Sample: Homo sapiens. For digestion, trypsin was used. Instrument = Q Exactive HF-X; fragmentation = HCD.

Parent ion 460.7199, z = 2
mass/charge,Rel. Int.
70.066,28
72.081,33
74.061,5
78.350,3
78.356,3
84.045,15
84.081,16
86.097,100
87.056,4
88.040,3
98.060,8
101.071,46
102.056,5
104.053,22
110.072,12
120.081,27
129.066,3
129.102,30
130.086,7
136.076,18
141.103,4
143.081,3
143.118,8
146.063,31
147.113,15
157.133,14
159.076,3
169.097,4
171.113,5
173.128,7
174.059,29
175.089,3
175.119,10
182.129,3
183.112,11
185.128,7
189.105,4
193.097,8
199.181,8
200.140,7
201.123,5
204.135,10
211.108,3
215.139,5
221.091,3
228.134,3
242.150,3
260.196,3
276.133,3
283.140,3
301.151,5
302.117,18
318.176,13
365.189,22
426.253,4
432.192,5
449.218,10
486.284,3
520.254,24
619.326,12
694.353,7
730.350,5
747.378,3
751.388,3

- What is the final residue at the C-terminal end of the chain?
  That is lysine (K).

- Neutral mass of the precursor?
  919.425 Da = 2 × (m/z − 1.00728).

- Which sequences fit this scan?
  1) (ac)-MQVAMNGK [99%]

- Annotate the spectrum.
  72.08 immonium V; 84.05 immonium Q-NH3; 84.08 immonium K-NH3; 87.06 immonium N; 101.07 immonium Q; 104.05 immonium M; 129.10 y1-H2O; 130.09 y1-NH3; 146.06 a1; 147.11 y1; 174.06 b1; 204.14 y2; 301.15 y3-NH3; 302.12 b2; 318.18 y3; 432.19 y4-NH3; 449.22 y4; 520.25 y5; 619.33 y6; 730.35 y7-NH3; 747.38 y7

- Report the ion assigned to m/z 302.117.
  mz=302.117; ion=b2; description=the first 2 residues (MQ), charge 1+

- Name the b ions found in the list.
  b1 and b2.